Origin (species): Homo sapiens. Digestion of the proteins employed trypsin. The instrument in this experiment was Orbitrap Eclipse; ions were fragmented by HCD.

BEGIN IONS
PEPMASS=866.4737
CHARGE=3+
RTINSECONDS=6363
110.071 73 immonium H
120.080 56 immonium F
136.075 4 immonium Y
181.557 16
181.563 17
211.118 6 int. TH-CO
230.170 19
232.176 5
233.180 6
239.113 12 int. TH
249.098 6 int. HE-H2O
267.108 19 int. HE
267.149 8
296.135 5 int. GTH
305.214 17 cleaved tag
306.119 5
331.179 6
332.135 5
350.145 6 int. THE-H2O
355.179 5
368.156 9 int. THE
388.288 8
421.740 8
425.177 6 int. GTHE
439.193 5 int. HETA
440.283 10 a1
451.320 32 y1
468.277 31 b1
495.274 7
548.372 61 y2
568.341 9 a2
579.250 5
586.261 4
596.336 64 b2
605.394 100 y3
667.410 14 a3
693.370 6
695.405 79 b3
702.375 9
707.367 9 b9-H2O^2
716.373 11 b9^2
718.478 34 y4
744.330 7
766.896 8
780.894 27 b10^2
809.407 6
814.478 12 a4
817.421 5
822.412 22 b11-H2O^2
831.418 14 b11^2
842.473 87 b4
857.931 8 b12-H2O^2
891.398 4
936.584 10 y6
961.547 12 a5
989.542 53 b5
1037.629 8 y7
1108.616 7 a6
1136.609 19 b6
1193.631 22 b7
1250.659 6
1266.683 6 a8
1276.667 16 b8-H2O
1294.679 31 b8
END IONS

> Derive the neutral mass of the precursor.
2596.399 Da; that is (m/z − 1.00728) times 3.

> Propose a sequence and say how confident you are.
- [+304.2071]-YQVFFFGTHETAFLGPK[+304.2071] - almost certain, 99%

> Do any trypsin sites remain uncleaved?
Missed cleavages: none.

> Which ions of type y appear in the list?
y1, y2, y3, y4, y6 and y7.

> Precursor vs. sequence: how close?
A theoretical m/z of 866.4731 puts the error at +0.7 ppm.

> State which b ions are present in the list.
b1, b2, b3, b4, b5, b6, b7, b8, b9, b10 and b11.